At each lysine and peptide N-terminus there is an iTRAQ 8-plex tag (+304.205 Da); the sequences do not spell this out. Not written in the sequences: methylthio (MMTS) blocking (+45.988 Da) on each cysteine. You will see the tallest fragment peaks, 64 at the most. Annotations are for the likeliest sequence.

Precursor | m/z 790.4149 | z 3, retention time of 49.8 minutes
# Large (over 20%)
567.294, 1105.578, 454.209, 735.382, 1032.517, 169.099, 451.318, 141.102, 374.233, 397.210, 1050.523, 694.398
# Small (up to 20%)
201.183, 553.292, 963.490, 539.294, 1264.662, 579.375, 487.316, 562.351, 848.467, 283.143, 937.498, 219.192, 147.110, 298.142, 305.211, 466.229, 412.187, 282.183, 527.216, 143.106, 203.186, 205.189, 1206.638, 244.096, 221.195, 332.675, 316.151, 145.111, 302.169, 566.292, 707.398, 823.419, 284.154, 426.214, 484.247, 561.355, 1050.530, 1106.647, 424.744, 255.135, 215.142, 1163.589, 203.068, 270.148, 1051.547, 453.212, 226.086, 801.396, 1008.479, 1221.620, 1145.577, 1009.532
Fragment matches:
- 451.318: y1 +K
- 579.375: y2 +Q
- 694.398: y3 +D
- 937.498: y5 +NE
- 1105.578: y7 +PA
- 553.292: y7^2
- 1206.638: y8 +T
- 454.209: b1 +C
- 567.294: b2 +I
- 735.382: b4 +PA
- 848.467: b5 +L
- 963.490: b6 +D
- 1050.530: b7 +S
- 1264.662: b9 +LT
- 562.351: y2-NH3
- 1032.517: b7-H2O
- 426.214: a1
- 539.294: a2
- 141.102: PA-CO internal
- 169.099: PA internal
- 203.068: DS internal
- 282.183: IPA internal
- 302.169: SLT internal
- 316.151: LDS internal
- 397.210: PALD internal
- 305.211: cleaved tag
ID: CIPALDSLTPANEDQK
Confidence: 99%
Alternatives: nothing close
Modifications: only the fixed ones
Formula: C87[13C]14H169N25[15N]2O33S2
Calculated mass: 2368.2228 Da
Precursor error: +0.0 ppm
Cleavages seen: 12 of 15
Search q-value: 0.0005
Observed mass: 2368.223 Da

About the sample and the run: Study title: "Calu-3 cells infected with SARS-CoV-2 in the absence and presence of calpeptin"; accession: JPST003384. Species of origin: Homo sapiens. Cell lysate proteins digested and fractionated (apparently cation exchange, CEX fractions); 85 min LC gradient on a TripleTOF 5600. Sample conditions: strain: Calu-3; material: cells. The proteins underwent trypsin digestion. The peptides were measured on TripleTOF 5600.